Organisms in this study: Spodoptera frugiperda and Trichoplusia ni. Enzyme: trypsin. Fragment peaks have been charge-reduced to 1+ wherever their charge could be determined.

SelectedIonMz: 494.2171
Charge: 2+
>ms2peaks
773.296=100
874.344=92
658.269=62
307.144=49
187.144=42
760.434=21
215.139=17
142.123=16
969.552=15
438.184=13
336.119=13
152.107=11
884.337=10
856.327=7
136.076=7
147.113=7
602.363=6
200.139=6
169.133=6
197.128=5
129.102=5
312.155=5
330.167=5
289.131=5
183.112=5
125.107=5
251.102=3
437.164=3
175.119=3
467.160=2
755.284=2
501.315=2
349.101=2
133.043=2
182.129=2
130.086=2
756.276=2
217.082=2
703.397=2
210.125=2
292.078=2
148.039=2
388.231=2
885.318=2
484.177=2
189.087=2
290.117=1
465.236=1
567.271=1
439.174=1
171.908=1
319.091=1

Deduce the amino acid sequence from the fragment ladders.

At charge 2+, a precursor m/z of 494.2171 gives a neutral mass of 986.420 Da.

Beginning at water plus a proton (19.018), read the y ions from the C-terminus:
y1 147.113: +128.095 = K
y2 307.144: +160.031 = C(+57.02)
y3 438.184: +131.040 = M
y5 658.269: +220.085 = maybe G + Y; order not shown
y6 773.296: +115.027 = D
y7 874.344: +101.048 = T
Between the last y ion and the whole peptide (MH+): 113.08 = L/I

In the b series, reading runs from the N-terminus and begins at a proton (1.007):
b2 215.139: +214.132 = maybe L/I + T; order not shown
b3 330.167: +115.028 = D

Putting the steps together: LTD<220.085>MC(+57.02)K. This is not a full sequence. Each L may be isoleucine.

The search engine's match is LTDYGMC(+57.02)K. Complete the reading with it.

220.085 = YG (calculated 220.085)
The whole peptide comes to 986.420 Da, against 986.420 measured.

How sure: secure, 99%
Annotation: 129.102 y1-H2O, 130.086 y1-NH3, 133.043 imm. C(cam), 136.076 imm. Y, 147.113 y1, 187.144 a2, 189.087 int(TD-CO), 197.128 b2-H2O, 215.139 b2, 217.082 int(TD), 289.131 y2-H2O, 290.117 y2-NH3, 292.078 int(MC(+57.02)), 307.144 y2, 312.155 b3-H2O, 330.167 b3, 336.119 int(DYG), 349.101 int(GMC(+57.02)), 437.164 int(TDYG), 438.184 y3, 467.160 int(DYGM), 658.269 y5, 755.284 y6-H2O, 756.276 y6-NH3, 773.296 y6, 856.327 y7-H2O, 874.344 y7